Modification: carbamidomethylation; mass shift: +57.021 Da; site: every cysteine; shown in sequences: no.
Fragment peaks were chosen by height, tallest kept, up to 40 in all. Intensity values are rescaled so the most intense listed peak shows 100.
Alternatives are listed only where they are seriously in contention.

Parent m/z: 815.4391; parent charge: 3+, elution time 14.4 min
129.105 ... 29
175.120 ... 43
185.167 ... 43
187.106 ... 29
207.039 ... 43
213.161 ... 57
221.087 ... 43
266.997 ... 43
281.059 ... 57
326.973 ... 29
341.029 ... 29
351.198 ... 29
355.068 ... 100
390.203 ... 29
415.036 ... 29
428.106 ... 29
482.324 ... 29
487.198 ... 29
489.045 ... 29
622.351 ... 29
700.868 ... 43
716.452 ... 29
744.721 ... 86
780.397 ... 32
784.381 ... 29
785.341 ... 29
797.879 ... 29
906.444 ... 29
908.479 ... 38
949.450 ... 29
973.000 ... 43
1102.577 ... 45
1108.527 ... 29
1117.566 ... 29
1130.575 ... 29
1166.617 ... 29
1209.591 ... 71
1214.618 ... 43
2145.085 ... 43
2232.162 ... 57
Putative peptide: IVSSIEQKEEAKGNESQVSLIR [0.90]
Mods: none; Monoisotopic mass: 2443.2918 Da; Error: +1.5 ppm; Cleavages seen: 8 of 21; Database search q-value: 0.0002; Order not fixed by the main ion series: I1-V2, S4-I5, Q7-K8, E9-A11, G13-I21
Ions assigned: y1 (175.120), a2 (185.167), b2 (213.161), y20+++ (744.721), y14++ (780.397), y16++ (908.479), y17++ (973.000), y10 (1102.577), b11 (1214.618), y19 (2145.085), y20 (2232.162)

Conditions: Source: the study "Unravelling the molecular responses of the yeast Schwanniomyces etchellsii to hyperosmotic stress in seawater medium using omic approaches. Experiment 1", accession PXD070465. Cells lysed, protein cleaned on 1D SDS-PAGE gel, trypsin digestion; nanoLC C18, 45 min gradient, TripleTOF 6600plus in SWATH mode, spectral library from gel slices. Sample conditions: organism: Schwanniomyces etchellsii; strain: CECT 11406; material: yeast cells. Peptides were generated by digestion with trypsin. Source instrument: TripleTOF 6600+.